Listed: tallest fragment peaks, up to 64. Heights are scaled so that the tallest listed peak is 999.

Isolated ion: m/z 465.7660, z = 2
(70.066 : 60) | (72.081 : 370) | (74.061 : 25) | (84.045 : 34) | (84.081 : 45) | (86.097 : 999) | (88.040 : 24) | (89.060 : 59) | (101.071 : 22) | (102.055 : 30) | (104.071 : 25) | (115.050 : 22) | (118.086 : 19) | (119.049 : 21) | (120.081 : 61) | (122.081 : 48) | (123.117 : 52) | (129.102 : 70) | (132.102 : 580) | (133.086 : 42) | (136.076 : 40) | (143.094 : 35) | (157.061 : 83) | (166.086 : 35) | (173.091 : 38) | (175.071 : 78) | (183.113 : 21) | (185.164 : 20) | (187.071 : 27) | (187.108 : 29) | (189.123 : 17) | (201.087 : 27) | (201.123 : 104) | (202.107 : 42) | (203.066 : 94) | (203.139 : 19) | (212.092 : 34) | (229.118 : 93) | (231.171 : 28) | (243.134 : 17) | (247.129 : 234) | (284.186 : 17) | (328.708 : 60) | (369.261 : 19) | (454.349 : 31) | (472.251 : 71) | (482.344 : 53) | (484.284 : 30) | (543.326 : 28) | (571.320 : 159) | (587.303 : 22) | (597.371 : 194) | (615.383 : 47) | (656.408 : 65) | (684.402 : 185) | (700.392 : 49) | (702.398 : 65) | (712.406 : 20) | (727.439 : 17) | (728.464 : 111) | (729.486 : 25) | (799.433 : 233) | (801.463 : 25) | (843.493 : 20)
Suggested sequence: SIDRVLDI
Match confidence: 0.55
Could also be: SDLRVIDL (prob. 0.35)
More than one peptide fits the precursor and some of the fragments.
Peak labels, taking the likeliest candidate: V immonium 72.08 | L/I immonium 86.10 | D immonium 88.04 | y1 132.10 | b2-H2O 183.11 | b2 201.12 | y2-H2O 229.12 | y2 247.13 | int(RVL) 369.26 | b4 472.25 | int(IDRV) 484.28 | a5 543.33 | b5 571.32 | y5-H2O 597.37 | y5 615.38 | a6 656.41 | b6 684.40 | b7 799.43 | y7 843.49

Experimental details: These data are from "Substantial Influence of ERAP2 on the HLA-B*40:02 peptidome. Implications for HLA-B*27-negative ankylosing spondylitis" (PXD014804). Origin (species): Homo sapiens. Experimental condition: strain: HMy2.C1R transfected with HLA-B*40:02; material: B lymphoblastoid cells; extract: HLA class I-bound peptides (W6/32 immunoaffinity, acid elution). Proteolytic digestion was not part of the sample preparation. Peptides were fragmented with HCD and the spectra were recorded on Q Exactive.